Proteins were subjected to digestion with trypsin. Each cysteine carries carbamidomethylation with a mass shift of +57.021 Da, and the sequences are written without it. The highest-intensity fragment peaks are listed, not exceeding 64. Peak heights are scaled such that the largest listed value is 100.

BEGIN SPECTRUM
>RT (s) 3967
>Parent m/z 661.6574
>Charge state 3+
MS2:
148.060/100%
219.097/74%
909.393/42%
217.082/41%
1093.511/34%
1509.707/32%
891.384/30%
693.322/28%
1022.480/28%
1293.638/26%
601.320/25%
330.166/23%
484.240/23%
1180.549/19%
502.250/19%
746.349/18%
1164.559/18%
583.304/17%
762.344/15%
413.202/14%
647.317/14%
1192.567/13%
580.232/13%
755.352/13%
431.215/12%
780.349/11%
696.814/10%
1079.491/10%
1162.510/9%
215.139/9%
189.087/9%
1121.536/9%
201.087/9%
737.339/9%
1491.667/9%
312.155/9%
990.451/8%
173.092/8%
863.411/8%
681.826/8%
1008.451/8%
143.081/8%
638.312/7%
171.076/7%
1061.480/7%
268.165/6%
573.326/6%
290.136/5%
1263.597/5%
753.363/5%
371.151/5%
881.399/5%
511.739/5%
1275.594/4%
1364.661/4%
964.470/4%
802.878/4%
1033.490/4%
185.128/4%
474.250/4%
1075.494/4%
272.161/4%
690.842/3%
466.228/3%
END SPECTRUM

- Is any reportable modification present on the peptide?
  No, none to report.

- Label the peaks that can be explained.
  148.060	y1
219.097	y2
290.136	y3
474.250	y5
217.082	b2
330.166	b3
431.215	b4
502.250	b5
601.320	b6
964.470	b9
1180.549	b11
1293.638	b12
647.317	b12(2+)
690.842	b13(2+)
1509.707	b14
755.352	b14(2+)
201.087	y2-H2O
312.155	b3-H2O
413.202	b4-H2O
484.240	b5-H2O
583.304	b6-H2O
1033.490	b10-H2O
638.312	b12-H2O(2+)
681.826	b13-H2O(2+)
746.349	b14-H2O(2+)
189.087	a2
573.326	a6
143.081	int(AA)
173.092	int(TA)
185.128	int(LA)
215.139	int(LT)
268.165	int(AVP)
272.161	int(TAV)
580.232	int(PEHSE)
693.322	int(PEHSEL)

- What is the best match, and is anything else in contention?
  TDLTAVPEHSELSELAAAE - confident